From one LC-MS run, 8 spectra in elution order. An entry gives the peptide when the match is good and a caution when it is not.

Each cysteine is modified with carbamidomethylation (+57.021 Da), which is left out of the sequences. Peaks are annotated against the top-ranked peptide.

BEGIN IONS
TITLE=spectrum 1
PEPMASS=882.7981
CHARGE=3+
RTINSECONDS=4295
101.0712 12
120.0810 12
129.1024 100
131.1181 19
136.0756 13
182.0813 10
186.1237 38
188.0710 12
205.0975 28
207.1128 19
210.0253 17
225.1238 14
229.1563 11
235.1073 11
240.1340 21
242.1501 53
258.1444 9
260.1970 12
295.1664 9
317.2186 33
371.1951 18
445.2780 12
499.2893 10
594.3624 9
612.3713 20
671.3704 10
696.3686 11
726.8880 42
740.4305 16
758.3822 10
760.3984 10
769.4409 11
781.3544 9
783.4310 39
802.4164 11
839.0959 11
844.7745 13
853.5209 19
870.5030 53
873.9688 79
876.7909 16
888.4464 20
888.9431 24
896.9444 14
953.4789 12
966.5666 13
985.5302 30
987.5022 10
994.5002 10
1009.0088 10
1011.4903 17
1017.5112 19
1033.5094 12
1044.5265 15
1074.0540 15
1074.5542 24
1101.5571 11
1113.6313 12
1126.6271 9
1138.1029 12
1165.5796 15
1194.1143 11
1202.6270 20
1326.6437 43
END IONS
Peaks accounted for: {"260.1970": "y2 +KL", "317.2186": "y3 +G", "445.2780": "y4 +Q", "870.5030": "y8", "985.5302": "y9 +D", "1113.6313": "y10 +K", "760.3984": "y13++ +ENY", "896.9444": "y16++ +ASD", "953.4789": "y17++ +I", "1017.5112": "y18++ +Q", "1074.0540": "y19++ +L", "1138.1029": "y20++ +K", "1202.6270": "y21++ +E", "844.7745": "y22+++ +Q", "242.1501": "b2 +IQ", "371.1951": "b3 +E", "499.2893": "b4 +K", "612.3713": "b5 +L", "740.4305": "b6 +Q", "853.5209": "b7 +I", "1126.6271": "b10 +ASD", "888.4464": "b15++", "987.5022": "b17++ +PT", "1044.5265": "b18++ +N", "1009.0088": "y18-NH3++", "1194.1143": "y21-NH3++", "225.1238": "b2-NH3", "594.3624": "b5-H2O", "758.3822": "b13-NH3++", "876.7909": "p-NH3+++", "186.1237": "internal GK", "240.1340": "internal EK-H2O", "258.1444": "internal EK", "101.0712": "imm Q", "136.0756": "imm Y", "888.9431": "b15++ 13C", "1074.5542": "y19++ 13C"}
Likeliest peptide: IQEKLQIASDENYKDPTNLQGKL selected as M+1
Posterior probability: 0.99
Mods: none | Calculated mass: 2644.3708 Da | Organism: Homo sapiens

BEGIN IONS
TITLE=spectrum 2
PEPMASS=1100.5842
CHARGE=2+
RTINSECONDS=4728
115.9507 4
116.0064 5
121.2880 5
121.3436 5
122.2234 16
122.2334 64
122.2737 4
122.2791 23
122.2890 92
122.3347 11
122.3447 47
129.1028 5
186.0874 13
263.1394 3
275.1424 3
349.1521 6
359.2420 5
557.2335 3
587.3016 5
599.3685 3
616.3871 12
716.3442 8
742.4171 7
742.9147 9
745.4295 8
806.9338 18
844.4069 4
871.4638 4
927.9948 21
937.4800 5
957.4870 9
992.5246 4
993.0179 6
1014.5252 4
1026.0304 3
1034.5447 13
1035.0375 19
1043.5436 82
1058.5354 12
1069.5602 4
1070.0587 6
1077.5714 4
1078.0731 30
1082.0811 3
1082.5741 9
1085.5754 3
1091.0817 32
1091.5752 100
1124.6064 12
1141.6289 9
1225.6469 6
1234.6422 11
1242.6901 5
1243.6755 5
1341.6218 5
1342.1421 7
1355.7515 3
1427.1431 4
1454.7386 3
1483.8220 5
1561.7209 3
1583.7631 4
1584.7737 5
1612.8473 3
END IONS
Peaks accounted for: {"359.2420": "y3 +ARL", "616.3871": "y5 +TR", "745.4295": "y6 +E", "1141.6289": "y10", "1242.6901": "y11 +T", "1355.7515": "y12 +L", "1483.8220": "y13 +Q", "742.4171": "y13++", "1612.8473": "y14 +E", "806.9338": "y14++", "871.4638": "y15++ +E", "927.9948": "y16++ +L", "992.5246": "y17++ +E", "587.3016": "b5", "716.3442": "b6 +E", "844.4069": "b7 +Q", "957.4870": "b8 +L", "1058.5354": "b9 +T", "1454.7386": "b13", "1583.7631": "b14 +E", "1034.5447": "b18++", "599.3685": "y5-NH3", "1124.6064": "y10-NH3", "1225.6469": "y11-NH3", "1026.0304": "b18-NH3++", "1091.0817": "p-H2O++", "1091.5752": "p-NH3++", "742.9147": "y13++ 13C", "993.0179": "y17++ 13C", "1035.0375": "b18++ 13C", "1584.7737": "b14 13C"}
Likeliest peptide: KSELEEQLTPVAEETRARL selected as M+1
Posterior probability: 0.99
Mods: none | Calculated mass: 2198.1543 Da | Organism: Homo sapiens

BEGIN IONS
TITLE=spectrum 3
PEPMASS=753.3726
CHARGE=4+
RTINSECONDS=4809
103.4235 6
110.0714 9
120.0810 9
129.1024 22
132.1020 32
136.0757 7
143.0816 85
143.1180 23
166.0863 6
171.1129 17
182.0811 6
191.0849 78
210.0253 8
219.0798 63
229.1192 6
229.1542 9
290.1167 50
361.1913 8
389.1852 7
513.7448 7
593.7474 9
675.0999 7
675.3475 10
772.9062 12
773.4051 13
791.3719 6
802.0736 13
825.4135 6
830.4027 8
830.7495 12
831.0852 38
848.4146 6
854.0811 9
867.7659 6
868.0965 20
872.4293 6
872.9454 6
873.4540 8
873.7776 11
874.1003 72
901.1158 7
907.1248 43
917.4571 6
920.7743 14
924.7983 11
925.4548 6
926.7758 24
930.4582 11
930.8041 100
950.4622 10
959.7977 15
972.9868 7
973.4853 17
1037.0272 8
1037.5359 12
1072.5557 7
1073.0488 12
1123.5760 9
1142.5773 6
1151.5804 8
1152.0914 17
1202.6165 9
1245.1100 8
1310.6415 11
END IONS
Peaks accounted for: {"132.1020": "y1 +L", "772.9062": "y15++", "872.9454": "y17++ +AE", "972.9868": "y19++ +AE", "1037.0272": "y20++ +K", "1072.5557": "y21++ +A", "1151.5804": "y23++ +GT", "830.7495": "y25+++ +ST", "873.7776": "y26+++ +E", "930.4582": "y28+++ +AV", "219.0798": "b2 +SM", "290.1167": "b3 +A", "389.1852": "b4 +V", "1142.5773": "y23-H2O++", "191.0849": "a2", "361.1913": "a4", "773.4051": "y15++ 13C", "831.0852": "y25+++ 13C", "873.4540": "y17++ 13C", "973.4853": "y19++ 13C", "1037.5359": "y20++ 13C", "1073.0488": "y21++ 13C", "1152.0914": "y23++ 13C"}
Likeliest peptide: SMAVESTGTAKAEAESRAEAARIEGEGSVL selected as M+3
Posterior probability: 0.90
Mods: none | Calculated mass: 3006.4564 Da | Organism: Homo sapiens

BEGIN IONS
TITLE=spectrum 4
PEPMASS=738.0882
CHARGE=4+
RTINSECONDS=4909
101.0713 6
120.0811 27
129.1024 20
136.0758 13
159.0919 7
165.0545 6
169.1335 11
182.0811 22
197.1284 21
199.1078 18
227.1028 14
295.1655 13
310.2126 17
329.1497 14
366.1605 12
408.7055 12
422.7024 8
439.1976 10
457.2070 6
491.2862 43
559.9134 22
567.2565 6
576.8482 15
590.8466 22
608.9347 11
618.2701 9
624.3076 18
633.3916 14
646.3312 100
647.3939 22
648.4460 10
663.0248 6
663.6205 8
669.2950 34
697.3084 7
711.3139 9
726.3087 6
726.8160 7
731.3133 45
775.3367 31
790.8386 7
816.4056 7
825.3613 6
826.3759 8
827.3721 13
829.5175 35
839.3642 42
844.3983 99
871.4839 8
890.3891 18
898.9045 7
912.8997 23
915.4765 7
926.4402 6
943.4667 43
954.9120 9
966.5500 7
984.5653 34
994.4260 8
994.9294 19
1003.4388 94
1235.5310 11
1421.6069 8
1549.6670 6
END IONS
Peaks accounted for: {"182.0811": "y1 +Y", "329.1497": "y2 +F", "457.2070": "y3 +Q", "890.3891": "y14++", "954.9120": "y15++ +E", "1003.4388": "y16++ +P", "669.2950": "y16+++", "731.3133": "b6", "366.1605": "b6++", "844.3983": "b7 +L", "422.7024": "b7++", "943.4667": "b8 +V", "439.1976": "y3-H2O", "567.2565": "y4-H2O", "994.4260": "y16-H2O++", "994.9294": "y16-NH3++", "827.3721": "b7-NH3", "926.4402": "b8-NH3", "816.4056": "a7", "915.4765": "a8", "169.1335": "internal VP-CO", "197.1284": "internal VP", "199.1078": "internal PE-CO", "227.1028": "internal PE", "310.2126": "internal LVP", "101.0713": "imm Q", "120.0811": "imm F", "136.0758": "imm Y", "159.0919": "imm W"}
Likeliest peptide: KCQQEGLVPEGGVEEERDHWQQFY selected as M+1
Posterior probability: 0.90
Mods: only the fixed ones | Calculated mass: 2947.3195 Da | Organism: Homo sapiens

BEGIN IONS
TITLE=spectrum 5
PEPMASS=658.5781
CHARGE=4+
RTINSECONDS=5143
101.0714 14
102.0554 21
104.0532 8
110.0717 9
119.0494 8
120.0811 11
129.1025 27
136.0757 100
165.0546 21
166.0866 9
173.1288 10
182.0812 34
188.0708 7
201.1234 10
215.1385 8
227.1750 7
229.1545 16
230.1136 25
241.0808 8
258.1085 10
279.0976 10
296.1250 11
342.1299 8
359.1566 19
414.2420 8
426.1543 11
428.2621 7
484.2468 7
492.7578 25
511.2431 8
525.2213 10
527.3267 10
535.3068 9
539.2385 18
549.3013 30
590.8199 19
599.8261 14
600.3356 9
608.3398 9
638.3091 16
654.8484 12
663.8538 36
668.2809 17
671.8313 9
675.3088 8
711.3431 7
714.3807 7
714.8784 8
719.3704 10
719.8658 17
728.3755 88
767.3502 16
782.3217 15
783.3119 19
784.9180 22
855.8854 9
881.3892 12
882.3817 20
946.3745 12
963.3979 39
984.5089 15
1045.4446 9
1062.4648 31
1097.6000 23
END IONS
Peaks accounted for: {"182.0812": "y1 +Y", "296.1250": "y2 +N", "675.3088": "y5 +HLE", "963.3979": "y8 +GCA", "1062.4648": "y9 +V", "767.3502": "y13++", "129.1025": "b2++ +KK", "984.5089": "b9", "492.7578": "b9++", "1097.6000": "b10 +I", "549.3013": "b10++", "599.8261": "b11++ +T", "663.8538": "b12++ +Q", "728.3755": "b13++ +E", "784.9180": "b14++ +I", "279.0976": "y2-NH3", "946.3745": "y8-NH3", "1045.4446": "y9-NH3", "484.2468": "b9-NH3++", "590.8199": "b11-H2O++", "654.8484": "b12-H2O++", "719.3704": "b13-H2O++", "719.8658": "b13-NH3++", "215.1385": "internal IT", "230.1136": "internal TQ", "258.1085": "internal QE", "359.1566": "internal TQE", "426.1543": "internal GCAH", "101.0714": "imm Q", "102.0554": "imm E", "110.0717": "imm H", "136.0757": "imm Y"}
Likeliest peptide: KKQLGDNEAITQEIVGCAHLENY selected as M+1
Posterior probability: 0.99
Mods: only the fixed ones | Calculated mass: 2629.2806 Da | Organism: Homo sapiens

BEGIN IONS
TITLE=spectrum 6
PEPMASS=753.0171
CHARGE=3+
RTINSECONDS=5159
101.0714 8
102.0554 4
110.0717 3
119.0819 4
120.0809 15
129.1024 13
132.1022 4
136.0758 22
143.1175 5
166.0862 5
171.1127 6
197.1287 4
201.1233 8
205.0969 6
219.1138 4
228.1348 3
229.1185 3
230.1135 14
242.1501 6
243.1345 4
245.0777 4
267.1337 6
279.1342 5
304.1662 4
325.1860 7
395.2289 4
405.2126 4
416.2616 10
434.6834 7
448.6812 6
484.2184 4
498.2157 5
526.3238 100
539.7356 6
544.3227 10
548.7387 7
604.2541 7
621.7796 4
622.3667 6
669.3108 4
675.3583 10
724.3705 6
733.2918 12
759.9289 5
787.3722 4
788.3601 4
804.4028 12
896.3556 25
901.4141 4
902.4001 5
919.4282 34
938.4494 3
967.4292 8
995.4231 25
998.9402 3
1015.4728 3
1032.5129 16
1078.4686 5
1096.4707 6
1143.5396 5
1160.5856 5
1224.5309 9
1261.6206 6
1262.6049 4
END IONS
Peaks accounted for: {"132.1022": "y1 +L", "416.2616": "y3 +RQ", "544.3227": "y4 +Q", "675.3583": "y5 +M", "804.4028": "y6 +E", "919.4282": "y7 +D", "1032.5129": "y8 +L", "1261.6206": "y10 +TQ", "604.2541": "b5", "733.2918": "b6 +E", "896.3556": "b7 +Y", "448.6812": "b7++", "995.4231": "b8 +V", "498.2157": "b8++", "1096.4707": "b9 +T", "548.7387": "b9++", "1224.5309": "b10 +Q", "669.3108": "b11++ +L", "998.9402": "b16++", "242.1501": "y2-H2O", "243.1345": "y2-NH3", "787.3722": "y6-NH3", "901.4141": "y7-H2O", "902.4001": "y7-NH3", "1143.5396": "y9-NH3", "1078.4686": "b9-H2O", "539.7356": "b9-H2O++", "967.4292": "a8", "201.1233": "internal VT", "229.1185": "internal LD", "230.1135": "internal TQ", "245.0777": "internal DE", "101.0714": "imm Q", "102.0554": "imm E", "136.0758": "imm Y"}
Likeliest peptide: ATRCDEYVTQLDEMQRQL selected as M+1
Posterior probability: 0.99
Mods: only the fixed ones | Calculated mass: 2255.0311 Da | Organism: Homo sapiens

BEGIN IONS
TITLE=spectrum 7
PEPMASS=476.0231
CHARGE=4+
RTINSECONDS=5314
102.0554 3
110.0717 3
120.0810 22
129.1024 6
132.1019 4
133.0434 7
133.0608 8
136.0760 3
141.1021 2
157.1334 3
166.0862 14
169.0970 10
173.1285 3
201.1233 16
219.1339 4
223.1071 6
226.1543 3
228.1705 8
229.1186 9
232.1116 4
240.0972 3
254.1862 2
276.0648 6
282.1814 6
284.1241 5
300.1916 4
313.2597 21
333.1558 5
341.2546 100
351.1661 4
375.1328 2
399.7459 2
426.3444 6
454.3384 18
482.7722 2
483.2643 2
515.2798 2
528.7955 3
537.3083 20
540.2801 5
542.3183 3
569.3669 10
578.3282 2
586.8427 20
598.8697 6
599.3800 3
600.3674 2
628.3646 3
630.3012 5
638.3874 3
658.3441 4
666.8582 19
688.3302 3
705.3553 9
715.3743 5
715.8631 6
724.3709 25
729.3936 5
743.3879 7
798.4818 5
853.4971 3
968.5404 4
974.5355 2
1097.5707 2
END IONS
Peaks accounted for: {"166.0862": "y1 +F", "223.1071": "y2 +G", "351.1661": "y3 +Q", "705.3553": "y6 +PKE", "974.5355": "y8 +RI", "537.3083": "y9++ +V", "586.8427": "y10++ +V", "666.8582": "y11++ +C", "724.3709": "y12++ +D", "228.1705": "b2 +K(me3)G", "341.2546": "b3 +I", "454.3384": "b4 +I", "569.3669": "b5 +D", "729.3936": "b6 +C", "542.3183": "b9++ +VVR", "333.1558": "y3-H2O", "688.3302": "y6-NH3", "528.7955": "y9-NH3++", "578.3282": "y10-NH3++", "658.3441": "y11-NH3++", "715.8631": "y12-NH3++", "638.3874": "b11-H2O++", "313.2597": "a3", "426.3444": "a4", "201.1233": "internal ID-CO", "226.1543": "internal PK", "229.1186": "internal ID", "276.0648": "internal DC", "375.1328": "internal DCV", "540.2801": "internal PKEQG", "102.0554": "imm E", "120.0810": "imm F", "133.0434": "imm C(cam)"}
Likeliest peptide: K(me3)GIIDCVVRIPKEQGF
Posterior probability: 0.70

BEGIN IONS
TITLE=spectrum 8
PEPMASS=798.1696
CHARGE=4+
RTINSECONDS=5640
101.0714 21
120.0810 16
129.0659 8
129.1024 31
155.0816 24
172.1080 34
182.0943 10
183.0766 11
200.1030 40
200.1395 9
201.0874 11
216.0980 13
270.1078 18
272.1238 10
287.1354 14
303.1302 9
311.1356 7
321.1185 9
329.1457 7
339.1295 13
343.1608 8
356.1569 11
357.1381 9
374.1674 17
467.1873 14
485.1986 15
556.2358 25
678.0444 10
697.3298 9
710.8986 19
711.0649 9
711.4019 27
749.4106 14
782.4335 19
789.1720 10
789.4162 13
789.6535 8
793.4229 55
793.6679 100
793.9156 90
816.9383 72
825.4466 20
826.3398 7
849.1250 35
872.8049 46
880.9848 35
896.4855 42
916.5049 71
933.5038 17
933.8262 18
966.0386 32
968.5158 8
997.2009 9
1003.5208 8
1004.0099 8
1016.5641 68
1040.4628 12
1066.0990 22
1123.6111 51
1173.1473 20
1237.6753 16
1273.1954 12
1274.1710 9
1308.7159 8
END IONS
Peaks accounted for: {"710.8986": "y12++", "816.9383": "y14++ +PD", "880.9848": "y15++ +K", "916.5049": "y16++ +A", "966.0386": "y17++ +V", "1016.5641": "y18++ +T", "678.0444": "y18+++", "1066.0990": "y19++ +V", "711.0649": "y19+++", "1123.6111": "y20++ +D", "749.4106": "y20+++", "1173.1473": "y21++ +V", "782.4335": "y21+++", "1237.6753": "y22++ +E", "825.4466": "y22+++", "1273.1954": "y23++ +A", "849.1250": "y23+++", "1308.7159": "y24++ +A", "872.8049": "y24+++", "896.4855": "y25+++ +A", "997.2009": "y28+++ +SSQ", "200.1030": "b2 +QA", "287.1354": "b3 +S", "374.1674": "b4 +S", "182.0943": "b2-H2O", "183.0766": "b2-NH3", "270.1078": "b3-NH3", "356.1569": "b4-H2O", "357.1381": "b4-NH3", "485.1986": "b5-NH3", "556.2358": "b6-NH3", "697.3298": "b8-H2O", "1040.4628": "b11-H2O", "101.0714": "a1", "172.1080": "a2", "793.4229": "p-H2O++++", "793.6679": "p-NH3++++", "200.1395": "internal AK", "201.0874": "internal AE", "216.0980": "internal SQ", "272.1238": "internal AAE", "303.1302": "internal SSQ", "343.1608": "internal AAAE", "711.4019": "y19+++ 13C", "793.9156": "p-NH3++++ 13C"}
Likeliest peptide: QASSQAAAEVDVTVAKPDLTSALREIRAQY selected as M+1
Posterior probability: 0.99
Mods: none | Calculated mass: 3187.6473 Da | Organism: Homo sapiens

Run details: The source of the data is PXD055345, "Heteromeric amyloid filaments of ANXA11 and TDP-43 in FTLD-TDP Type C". In terms of species, the sample is from Homo sapiens. Recorded for this sample: material: prefrontal cortex, sarkosyl-insoluble filament extract; clinical group: FTLD-TDP type C; extract: sarkosyl-insoluble, chymotrypsin digest; fraction: 3. The proteins were cleaved with chymotrypsin. These are HCD spectra acquired on Q Exactive Plus.